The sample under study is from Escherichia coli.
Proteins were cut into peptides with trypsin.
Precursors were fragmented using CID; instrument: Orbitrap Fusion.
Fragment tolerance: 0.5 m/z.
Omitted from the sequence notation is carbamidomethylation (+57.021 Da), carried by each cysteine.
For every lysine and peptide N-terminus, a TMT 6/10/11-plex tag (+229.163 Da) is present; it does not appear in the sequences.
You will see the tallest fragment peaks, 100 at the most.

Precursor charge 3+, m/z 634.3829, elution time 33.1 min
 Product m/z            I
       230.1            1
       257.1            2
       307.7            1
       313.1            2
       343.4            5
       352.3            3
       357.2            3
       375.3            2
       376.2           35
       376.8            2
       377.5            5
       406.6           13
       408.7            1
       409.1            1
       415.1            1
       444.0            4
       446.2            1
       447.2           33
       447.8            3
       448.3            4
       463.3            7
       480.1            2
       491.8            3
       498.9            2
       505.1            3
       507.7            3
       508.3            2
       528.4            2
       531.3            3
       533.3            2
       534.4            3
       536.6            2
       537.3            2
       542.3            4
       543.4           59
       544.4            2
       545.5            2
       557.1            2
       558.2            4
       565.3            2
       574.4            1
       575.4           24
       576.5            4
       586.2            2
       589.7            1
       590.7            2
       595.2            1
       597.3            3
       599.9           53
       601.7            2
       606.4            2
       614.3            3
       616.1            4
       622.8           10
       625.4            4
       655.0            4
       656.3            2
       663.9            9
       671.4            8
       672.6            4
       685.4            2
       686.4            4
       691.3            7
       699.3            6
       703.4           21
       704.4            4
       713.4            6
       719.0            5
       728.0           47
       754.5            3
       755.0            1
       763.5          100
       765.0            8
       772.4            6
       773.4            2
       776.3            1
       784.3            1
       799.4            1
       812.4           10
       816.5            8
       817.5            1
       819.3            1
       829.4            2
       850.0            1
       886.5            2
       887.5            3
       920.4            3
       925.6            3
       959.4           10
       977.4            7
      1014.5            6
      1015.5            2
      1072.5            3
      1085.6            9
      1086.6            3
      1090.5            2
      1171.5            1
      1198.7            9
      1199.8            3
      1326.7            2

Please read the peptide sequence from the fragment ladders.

Neutral mass 1900.127 Da (precursor m/z 634.3829, 3+).

The y ions, taken from the C-terminus, build up from water plus a proton (19.018):
y1 376.2: +357.2 = K(+229.16)
y2 447.2: +71.0 = A
y3 575.4: +128.2 = Q
y4 703.4: +128.0 = Q
y5 816.5: +113.1 = L/I
y6 887.5: +71.0 = A
y8 1072.5: +185.0 = a mass that would fit A + N, or G + Q
Subtracting the last y ion from MH+: 828.6 = an unread stretch

The b-ion series, read from the N-terminus, with a start of 1.007 (one proton):
b ion 671.4: +670.4 = an unread stretch
b ion 772.4: +101.0 = T
b ion 829.4: +57.0 = G
b ion 886.5: +57.1 = G
b ion 1014.5: +128.0 = Q
b ion 1085.6: +71.1 = A
b ion 1198.7: +113.1 = L/I

That gives [670.4 Da]TGGQALQQAK; these steps do not settle the rest. I and L are not distinguished.

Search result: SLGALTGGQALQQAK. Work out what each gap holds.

Gap 670.4 -> [TMT6plex]-SLGAL (670.422)
Its calculated mass is 1900.115 Da, and the precursor gives 1900.127.

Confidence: 0.99
Peak identities: 376.2 y1 +K, 447.2 y2 +A, 575.4 y3 +Q, 703.4 y4 +Q, 816.5 y5 +L, 887.5 y6 +A, 1072.5 y8 +GQ, 565.3 y9++ +G, 671.4 b5, 772.4 b6 +T, 829.4 b7 +G, 886.5 b8 +G, 1014.5 b9 +Q, 1085.6 b10 +A, 543.4 b10++, 1198.7 b11 +L, 599.9 b11++, 728.0 b13++ +QQ, 763.5 b14++ +A, 686.4 y4-NH3, 406.6 b7-H2O++ or b7-NH3++, 576.5 y3 iso1, 704.4 y4 iso1, 773.4 b6 iso1, 817.5 y5 iso1, 1015.5 b9 iso1, 1086.6 b10 iso1, 1199.8 b11 iso1